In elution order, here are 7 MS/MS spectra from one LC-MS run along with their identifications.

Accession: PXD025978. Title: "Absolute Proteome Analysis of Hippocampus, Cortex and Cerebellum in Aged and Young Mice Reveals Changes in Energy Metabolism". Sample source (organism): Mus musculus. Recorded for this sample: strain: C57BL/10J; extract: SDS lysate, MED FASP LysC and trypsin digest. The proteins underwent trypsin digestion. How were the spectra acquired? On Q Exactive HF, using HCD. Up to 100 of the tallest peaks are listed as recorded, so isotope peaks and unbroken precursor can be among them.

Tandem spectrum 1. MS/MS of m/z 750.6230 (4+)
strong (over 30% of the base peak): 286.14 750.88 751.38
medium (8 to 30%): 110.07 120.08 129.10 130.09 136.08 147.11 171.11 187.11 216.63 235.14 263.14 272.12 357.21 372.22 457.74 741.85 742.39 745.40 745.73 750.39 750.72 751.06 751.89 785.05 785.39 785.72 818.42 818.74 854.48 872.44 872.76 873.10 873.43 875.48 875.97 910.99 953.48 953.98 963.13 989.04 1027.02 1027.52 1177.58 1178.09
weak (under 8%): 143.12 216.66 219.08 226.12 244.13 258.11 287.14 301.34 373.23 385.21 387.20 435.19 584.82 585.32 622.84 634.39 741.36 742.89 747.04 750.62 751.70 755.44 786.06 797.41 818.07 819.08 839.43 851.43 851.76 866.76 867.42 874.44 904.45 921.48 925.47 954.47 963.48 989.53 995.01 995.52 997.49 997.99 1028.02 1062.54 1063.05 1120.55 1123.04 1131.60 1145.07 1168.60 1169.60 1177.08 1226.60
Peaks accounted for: 147.11 [y1] | 372.22 [y3] | 755.44 [y7] | 874.44 [y16^2+] | 953.48 [y18^2+] | 1027.02 [y19^2+] | 1062.54 [y20^2+] | 747.04 [y21^3+] | 1177.08 [y22^2+] | 785.05 [y22^3+] | 1226.60 [y23^2+] | 818.07 [y23^3+] | 872.44 [y24^3+] | 171.11 [b2] | 286.14 [b3] | 385.21 [b4] | 1123.04 [b21^2+] | 129.10 [y1-18] | 130.09 [y1-17] | 1145.07 [y22-64^2+] | 143.12 [a2] | 357.21 [a4] | 272.12 [internal GDV] | 435.19 [internal GDVY] | 110.07 [imm. H] | 120.08 [imm. F] | 136.08 [imm. Y] | 287.14 [b3 13C] | 373.23 [y3 13C] | 785.39 [y22^3+ 13C] | 785.72 [y22^3+ 13C2] | 786.06 [y22^3+ 13C3] | 953.98 [y18^2+ 13C] | 1027.52 [y19^2+ 13C] | 1028.02 [y19^2+ 13C2] | 1063.05 [y20^2+ 13C] | 1177.58 [y22^2+ 13C] | 1178.09 [y22^2+ 13C2]
Ranking:
1) LGDVYVNDAFGTAHRAHSSM[Oxidation]VGVNLPQK - confident, 99%
Precursor error: -3.0 ppm
Protein's organism: Mus musculus
Neutral mass: 2998.463 Da

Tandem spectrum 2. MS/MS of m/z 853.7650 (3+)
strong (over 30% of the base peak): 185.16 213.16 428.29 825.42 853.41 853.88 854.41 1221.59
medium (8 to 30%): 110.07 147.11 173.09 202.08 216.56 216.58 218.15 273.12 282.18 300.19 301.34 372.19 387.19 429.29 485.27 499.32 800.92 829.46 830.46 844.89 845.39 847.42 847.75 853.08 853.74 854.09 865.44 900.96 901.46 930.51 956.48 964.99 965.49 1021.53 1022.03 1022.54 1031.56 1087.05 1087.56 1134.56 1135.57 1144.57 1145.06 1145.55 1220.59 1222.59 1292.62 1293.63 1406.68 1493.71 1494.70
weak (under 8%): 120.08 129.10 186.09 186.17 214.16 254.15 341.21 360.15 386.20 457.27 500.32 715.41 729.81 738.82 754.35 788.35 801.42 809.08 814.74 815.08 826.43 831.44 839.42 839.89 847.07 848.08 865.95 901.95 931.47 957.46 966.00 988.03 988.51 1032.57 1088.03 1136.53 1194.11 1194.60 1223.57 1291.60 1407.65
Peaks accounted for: 147.11 [y1] | 931.47 [y8] | 800.92 [y15^2+] | 865.44 [y16^2+] | 900.96 [y17^2+] | 964.99 [y18^2+] | 1021.53 [y19^2+] | 1087.05 [y20^2+] | 1144.57 [y21^2+] | 1194.11 [y22^2+] | 173.09 [b2] | 387.19 [b4] | 129.10 [y1-18] | 956.48 [y18-17^2+] | 254.15 [b3-18] | 801.42 [y15^2+ 13C] | 865.95 [y16^2+ 13C] | 901.46 [y17^2+ 13C] | 965.49 [y18^2+ 13C] | 966.00 [y18^2+ 13C2] | 1022.03 [y19^2+ 13C] | 1022.54 [y19^2+ 13C2] | 1194.60 [y22^2+ 13C]
Ranking:
1) ATVDMLQAEGGRIAQSAELADREK - probable, 90%
Precursor error: -1.1 ppm
Protein's organism: Mus musculus
Neutral mass: 2558.273 Da

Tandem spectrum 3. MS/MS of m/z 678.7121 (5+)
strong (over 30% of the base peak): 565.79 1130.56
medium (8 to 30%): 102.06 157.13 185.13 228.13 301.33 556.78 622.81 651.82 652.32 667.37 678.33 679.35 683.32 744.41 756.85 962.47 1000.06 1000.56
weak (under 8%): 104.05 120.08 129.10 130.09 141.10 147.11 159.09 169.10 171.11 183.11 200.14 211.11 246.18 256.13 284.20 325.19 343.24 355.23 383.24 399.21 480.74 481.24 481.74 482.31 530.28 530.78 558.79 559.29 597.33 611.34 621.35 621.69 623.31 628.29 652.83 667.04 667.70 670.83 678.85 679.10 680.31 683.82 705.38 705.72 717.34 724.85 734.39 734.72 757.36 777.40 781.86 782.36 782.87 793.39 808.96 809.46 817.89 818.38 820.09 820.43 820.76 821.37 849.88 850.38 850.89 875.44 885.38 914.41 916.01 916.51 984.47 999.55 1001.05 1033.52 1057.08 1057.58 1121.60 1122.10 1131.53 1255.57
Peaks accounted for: 147.11 [y1] | 793.39 [y7] | 683.32 [y12^2+] | 756.85 [y13^2+] | 821.37 [y14^2+] | 849.88 [y15^2+] | 914.41 [y16^2+] | 611.34 [b5] | 399.21 [b6^2+] | 480.74 [b7^2+] | 530.28 [b8^2+] | 558.79 [b9^2+] | 651.82 [b11^2+] | 717.34 [b12^2+] | 781.86 [b13^2+] | 129.10 [y1-18] | 130.09 [y1-17] | 1131.53 [y10-18] | 724.85 [y13-64^2+] | 817.89 [y15-64^2+] | 102.06 [imm. E] | 104.05 [imm. M] | 120.08 [imm. F] | 159.09 [imm. W] | 481.24 [b7^2+ 13C] | 530.78 [b8^2+ 13C] | 559.29 [b9^2+ 13C] | 652.32 [b11^2+ 13C] | 652.83 [b11^2+ 13C2] | 683.82 [y12^2+ 13C] | 757.36 [y13^2+ 13C] | 782.36 [b13^2+ 13C] | 818.38 [y15-64^2+ 13C] | 850.38 [y15^2+ 13C] | 850.89 [y15^2+ 13C2]
Ranking:
1) RAFVHWYVGEGMEEGEFSEAREDM[Oxidation]AALEK - confident, 99%
Precursor error: +3.3 ppm
Neutral mass: 3388.524 Da
Probably mixed in: INPASMFDVHVK, charge 2, m/z 679.35; its peaks: 228.13 [b2] | 246.18 [y2] | 325.19 [b3] | 383.24 [y3] | 482.31 [y4] | 597.33 [y5] | 744.41 [y6] | 875.44 [y7] | 962.47 [y8] | 1033.52 [y9] | 1130.56 [y10]

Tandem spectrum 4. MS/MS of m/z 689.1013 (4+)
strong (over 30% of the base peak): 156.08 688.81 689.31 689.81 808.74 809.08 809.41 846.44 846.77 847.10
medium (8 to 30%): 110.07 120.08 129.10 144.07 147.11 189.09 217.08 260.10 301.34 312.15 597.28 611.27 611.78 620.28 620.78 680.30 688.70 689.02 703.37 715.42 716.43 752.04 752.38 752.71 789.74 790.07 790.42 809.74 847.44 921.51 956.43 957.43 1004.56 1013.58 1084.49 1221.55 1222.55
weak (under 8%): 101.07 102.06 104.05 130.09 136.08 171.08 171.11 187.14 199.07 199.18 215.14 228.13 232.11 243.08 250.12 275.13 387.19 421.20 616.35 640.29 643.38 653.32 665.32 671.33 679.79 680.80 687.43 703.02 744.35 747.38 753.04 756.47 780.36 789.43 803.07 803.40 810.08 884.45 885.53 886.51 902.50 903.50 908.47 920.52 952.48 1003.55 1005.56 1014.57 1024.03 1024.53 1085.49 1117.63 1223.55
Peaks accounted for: 147.11 [y1] | 250.12 [y2] | 653.32 [y11^2+] | 665.32 [y18^3+] | 703.02 [y19^3+] | 752.04 [y20^3+] | 789.74 [y21^3+] | 808.74 [y22^3+] | 846.44 [y23^3+] | 217.08 [b2] | 387.19 [b4] | 129.10 [y1-18] | 130.09 [y1-17] | 232.11 [y2-18] | 199.07 [b2-18] | 312.15 [b3-18] | 189.09 [a2] | 101.07 [imm. Q] | 102.06 [imm. E] | 120.08 [imm. F] | 752.38 [y20^3+ 13C] | 752.71 [y20^3+ 13C2] | 753.04 [y20^3+ 13C3] | 790.07 [y21^3+ 13C] | 809.08 [y22^3+ 13C] | 809.41 [y22^3+ 13C2] | 809.74 [y22^3+ 13C3] | 846.77 [y23^3+ 13C] | 847.10 [y23^3+ 13C2] | 847.44 [y23^3+ 13C3]
Ranking:
1) DTLGLFLREGSASTEVLRTEAEQCK - confident, 99%
Precursor error: +2.2 ppm
Protein's organism: Mus musculus
Neutral mass: 2752.376 Da

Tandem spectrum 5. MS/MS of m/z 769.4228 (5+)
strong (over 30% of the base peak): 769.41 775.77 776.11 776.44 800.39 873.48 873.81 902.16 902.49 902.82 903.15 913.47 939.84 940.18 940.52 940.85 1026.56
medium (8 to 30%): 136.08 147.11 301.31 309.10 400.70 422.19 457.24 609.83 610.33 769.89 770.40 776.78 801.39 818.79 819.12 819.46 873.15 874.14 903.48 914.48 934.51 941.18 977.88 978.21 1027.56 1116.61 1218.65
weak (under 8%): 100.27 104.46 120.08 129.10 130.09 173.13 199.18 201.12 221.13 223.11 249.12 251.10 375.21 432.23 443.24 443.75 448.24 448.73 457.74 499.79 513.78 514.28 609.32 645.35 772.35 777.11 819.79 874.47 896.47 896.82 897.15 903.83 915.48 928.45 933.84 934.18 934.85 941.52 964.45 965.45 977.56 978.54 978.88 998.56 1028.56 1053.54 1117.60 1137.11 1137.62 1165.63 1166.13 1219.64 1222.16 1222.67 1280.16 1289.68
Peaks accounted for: 147.11 [y1] | 375.21 [y3] | 432.23 [y4] | 775.77 [y20^3+] | 818.79 [y21^3+] | 873.15 [y22^3+] | 902.16 [y23^3+] | 939.84 [y24^3+] | 977.56 [y25^3+] | 800.39 [b7] | 400.70 [b7^2+] | 913.47 [b8] | 457.24 [b8^2+] | 1026.56 [b9] | 513.78 [b9^2+] | 129.10 [y1-18] | 130.09 [y1-17] | 1218.65 [y21-18^2+] | 448.24 [b8-18^2+] | 998.56 [a9] | 173.13 [internal LS-28] | 201.12 [internal LS] | 223.11 [internal SY-28] | 251.10 [internal SY] | 136.08 [imm. Y] | 448.73 [b8-18^2+ 13C] | 457.74 [b8^2+ 13C] | 514.28 [b9^2+ 13C] | 776.11 [y20^3+ 13C] | 776.44 [y20^3+ 13C2] | 776.78 [y20^3+ 13C3] | 801.39 [b7 13C] | 819.12 [y21^3+ 13C] | 819.46 [y21^3+ 13C2] | 819.79 [y21^3+ 13C3] | 873.48 [y22^3+ 13C] | 873.81 [y22^3+ 13C2] | 874.14 [y22^3+ 13C3] | 902.49 [y23^3+ 13C] | 902.82 [y23^3+ 13C2] | 903.15 [y23^3+ 13C3] | 914.48 [b8 13C] | 915.48 [b8 13C2] | 940.18 [y24^3+ 13C] | 940.52 [y24^3+ 13C2] | 940.85 [y24^3+ 13C3] | 1027.56 [b9 13C] | 1028.56 [b9 13C2]
Ranking:
1) TLRGQEDLILSYEPVTRQEINYTRPVIILGPMK - probable, 90%
Precursor error: +0.3 ppm
Protein's organism: Mus musculus
Neutral mass: 3842.078 Da

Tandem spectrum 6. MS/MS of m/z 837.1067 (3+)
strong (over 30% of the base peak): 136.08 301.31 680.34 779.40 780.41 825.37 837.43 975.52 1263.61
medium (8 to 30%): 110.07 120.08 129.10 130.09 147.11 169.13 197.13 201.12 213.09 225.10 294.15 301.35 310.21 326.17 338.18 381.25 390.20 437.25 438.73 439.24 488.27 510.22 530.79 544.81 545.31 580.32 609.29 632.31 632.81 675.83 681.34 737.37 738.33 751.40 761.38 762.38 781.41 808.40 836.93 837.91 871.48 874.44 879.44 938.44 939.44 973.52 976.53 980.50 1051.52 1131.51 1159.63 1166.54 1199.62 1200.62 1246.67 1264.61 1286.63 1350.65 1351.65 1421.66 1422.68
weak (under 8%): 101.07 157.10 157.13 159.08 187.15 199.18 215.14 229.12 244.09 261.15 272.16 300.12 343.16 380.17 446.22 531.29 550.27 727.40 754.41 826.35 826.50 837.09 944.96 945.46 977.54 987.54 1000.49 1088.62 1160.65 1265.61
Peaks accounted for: 147.11 [y1] | 294.15 [y2] | 510.22 [y4] | 609.29 [y5] | 738.33 [y6] | 825.37 [y7] | 938.44 [y8] | 1051.52 [y9] | 1166.54 [y10] | 1263.61 [y11] | 632.31 [y11^2+] | 1350.65 [y12] | 675.83 [y12^2+] | 1421.66 [y13] | 225.10 [b2] | 338.18 [b3] | 437.25 [b4] | 680.34 [b6] | 779.40 [b7] | 390.20 [b7^2+] | 438.73 [b8^2+] | 975.52 [b9] | 488.27 [b9^2+] | 1088.62 [b10] | 544.81 [b10^2+] | 1159.63 [b11] | 580.32 [b11^2+] | 1246.67 [b12] | 129.10 [y1-18] | 130.09 [y1-17] | 446.22 [y4-64] | 987.54 [y9-64] | 1199.62 [y11-64] | 808.40 [y15-18^2+] | 761.38 [b7-18] | 751.40 [a7] | 837.09 [parent^3+] | 159.08 [internal AS] | 169.13 [internal VP-28] | 197.13 [internal VP] | 201.12 [internal LS] | 213.09 [internal PD] | 229.12 [internal EV] | 244.09 [internal NE] | 272.16 [internal LAS] | 300.12 [internal SPD] | 310.21 [internal PVL] | 326.17 [internal EVP] | 343.16 [internal VNE] | 381.25 [internal PVLA] | 110.07 [imm. H] | 545.31 [b10^2+ 13C] | 632.81 [y11^2+ 13C] | 681.34 [b6 13C] | 762.38 [b7-18 13C] | 780.41 [b7 13C] | 781.41 [b7 13C2] | 939.44 [y8 13C] | 976.53 [b9 13C] | 977.54 [b9 13C2] | 1160.65 [b11 13C] | 1200.62 [y11-64 13C] | 1264.61 [y11 13C] | 1265.61 [y11 13C2] | 1351.65 [y12 13C]
Ranking:
1) SHLVNEVPVLASPDLLSEVSEM[Oxidation]K - probable, 90%
Precursor error: +8.0 ppm
Protein's organism: Mus musculus
Neutral mass: 2508.298 Da

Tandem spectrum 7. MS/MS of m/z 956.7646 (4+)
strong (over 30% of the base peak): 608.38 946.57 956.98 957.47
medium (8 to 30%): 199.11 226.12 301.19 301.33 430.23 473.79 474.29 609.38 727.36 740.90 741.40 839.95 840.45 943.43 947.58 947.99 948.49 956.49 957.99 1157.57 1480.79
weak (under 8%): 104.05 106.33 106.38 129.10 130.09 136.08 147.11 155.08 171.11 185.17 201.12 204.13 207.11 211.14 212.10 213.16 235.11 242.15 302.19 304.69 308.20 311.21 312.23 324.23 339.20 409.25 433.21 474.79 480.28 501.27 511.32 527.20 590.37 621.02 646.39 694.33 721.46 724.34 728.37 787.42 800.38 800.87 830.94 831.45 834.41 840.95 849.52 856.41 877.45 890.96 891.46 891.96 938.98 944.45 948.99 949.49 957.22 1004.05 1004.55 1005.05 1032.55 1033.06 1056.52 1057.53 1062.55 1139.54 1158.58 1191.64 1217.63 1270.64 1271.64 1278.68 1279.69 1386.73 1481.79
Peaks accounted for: 147.11 [y1] | 204.13 [y2] | 301.19 [y3] | 511.32 [y5] | 608.38 [y6] | 304.69 [y6^2+] | 721.46 [y7] | 849.52 [y9] | 946.57 [y10] | 473.79 [y10^2+] | 1191.64 [y13] | 1278.68 [y14] | 242.15 [b2] | 834.41 [b13^2+] | 890.96 [b14^2+] | 1004.05 [b16^2+] | 1032.55 [b17^2+] | 129.10 [y1-18] | 130.09 [y1-17] | 938.98 [b15-17^2+] | 226.12 [internal PGA] | 308.20 [internal LPP] | 339.20 [internal PGAL] | 104.05 [imm. M] | 302.19 [y3 13C] | 474.29 [y10^2+ 13C] | 474.79 [y10^2+ 13C2] | 609.38 [y6 13C] | 891.46 [b14^2+ 13C] | 891.96 [b14^2+ 13C2] | 947.58 [y10 13C] | 1004.55 [b16^2+ 13C] | 1005.05 [b16^2+ 13C2] | 1033.06 [b17^2+ 13C] | 1279.69 [y14 13C]
Ranking:
1) LQMEQQQQLQQRQILLGPNTGLSGGMPGALPPLPGK - confident, 99%
Precursor error: +1.5 ppm
Protein's organism: Mus musculus
Neutral mass: 3823.029 Da